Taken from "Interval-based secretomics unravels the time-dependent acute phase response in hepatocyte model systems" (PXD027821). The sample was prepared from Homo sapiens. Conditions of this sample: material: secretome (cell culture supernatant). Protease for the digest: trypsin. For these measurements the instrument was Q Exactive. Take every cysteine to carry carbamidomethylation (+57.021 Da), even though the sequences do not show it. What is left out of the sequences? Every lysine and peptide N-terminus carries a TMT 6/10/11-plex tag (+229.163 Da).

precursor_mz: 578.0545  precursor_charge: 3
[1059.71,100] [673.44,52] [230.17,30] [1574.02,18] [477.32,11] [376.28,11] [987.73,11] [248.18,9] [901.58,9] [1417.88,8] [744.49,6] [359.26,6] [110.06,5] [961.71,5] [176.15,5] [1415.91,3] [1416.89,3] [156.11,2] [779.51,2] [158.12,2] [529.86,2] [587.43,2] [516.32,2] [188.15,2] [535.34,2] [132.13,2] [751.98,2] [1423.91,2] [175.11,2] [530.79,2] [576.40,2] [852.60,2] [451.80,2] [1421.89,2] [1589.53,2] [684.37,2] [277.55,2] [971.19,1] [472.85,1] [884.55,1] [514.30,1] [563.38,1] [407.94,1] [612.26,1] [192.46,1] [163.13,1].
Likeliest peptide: KKDPVTK [99%]
Mods: only the fixed ones; Elemental formula: C68[13C]16H146N14[15N]4O19; Monoisotopic mass: 1731.1430 Da; Mass error: -0.8 ppm; Share of listed intensity explained: 61%; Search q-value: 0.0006; Protein: Oxysterol-binding protein 1 (OSBP, P22059); Precursor neutral mass: 1731.142 Da; Stretches of unproven order: none
Assigned peaks: 1059.71 b3, 673.44 y4, 230.17 tag ion, 477.32 y2, 376.28 y1, 587.43 b1, 576.40 y3, 472.85 b2 2+